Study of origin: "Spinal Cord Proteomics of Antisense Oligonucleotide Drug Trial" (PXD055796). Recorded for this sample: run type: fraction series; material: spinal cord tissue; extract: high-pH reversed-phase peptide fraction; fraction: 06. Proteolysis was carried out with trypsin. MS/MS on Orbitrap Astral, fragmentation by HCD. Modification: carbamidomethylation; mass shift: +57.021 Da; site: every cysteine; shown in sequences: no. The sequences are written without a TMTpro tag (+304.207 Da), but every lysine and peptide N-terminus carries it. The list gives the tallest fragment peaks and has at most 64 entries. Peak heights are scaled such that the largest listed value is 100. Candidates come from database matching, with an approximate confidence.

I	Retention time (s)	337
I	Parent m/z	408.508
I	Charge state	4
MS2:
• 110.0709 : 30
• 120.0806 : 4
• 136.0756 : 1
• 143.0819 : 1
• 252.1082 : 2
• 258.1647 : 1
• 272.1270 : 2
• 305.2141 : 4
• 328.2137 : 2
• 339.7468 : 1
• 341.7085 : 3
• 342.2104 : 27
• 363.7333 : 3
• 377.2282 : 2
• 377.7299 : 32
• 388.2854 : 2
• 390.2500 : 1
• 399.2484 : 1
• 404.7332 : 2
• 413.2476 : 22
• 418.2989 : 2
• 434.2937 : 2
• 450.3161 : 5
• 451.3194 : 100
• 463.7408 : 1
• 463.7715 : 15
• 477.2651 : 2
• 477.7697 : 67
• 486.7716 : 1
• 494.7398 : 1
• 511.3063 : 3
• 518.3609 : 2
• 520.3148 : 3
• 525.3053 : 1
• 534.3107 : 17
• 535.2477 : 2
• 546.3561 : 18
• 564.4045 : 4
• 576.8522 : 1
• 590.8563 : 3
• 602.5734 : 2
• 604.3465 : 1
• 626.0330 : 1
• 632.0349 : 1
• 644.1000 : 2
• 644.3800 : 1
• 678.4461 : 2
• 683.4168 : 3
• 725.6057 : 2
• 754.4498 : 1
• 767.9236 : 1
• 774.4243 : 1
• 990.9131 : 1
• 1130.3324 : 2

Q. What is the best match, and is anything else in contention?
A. {"LQHAAELIK": 0.99}

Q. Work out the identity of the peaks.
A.
ion	m/z
y(1)	451.3194
y(2)	564.4045
b(1)	418.2989
b(2)	546.3561
b(3)	683.4168
b(3)^2	342.2104
b(4)	754.4498
b(4)^2	377.7299
b(5)^2	413.2476
b(6)^2	477.7697
b(7)^2	534.3107
b(8)^2	590.8563
y(1)-17	434.2937
b(5)-17^2	404.7332
b(7)-18^2	525.3053
a(2)	518.3609
internal AA	143.0819
immonium H	110.0709
intact tag	305.2141

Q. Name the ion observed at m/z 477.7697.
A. m/z 477.7697 is labelled b(6)^2, which refers to the first 6 residues (LQHAAE), charge 2+.

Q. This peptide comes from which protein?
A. Programmed cell death 6-interacting protein (PDCD6IP, Q8WUM4), residues 277 to 285.

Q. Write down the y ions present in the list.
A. y1 and y2.

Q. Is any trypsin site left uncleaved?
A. It has none.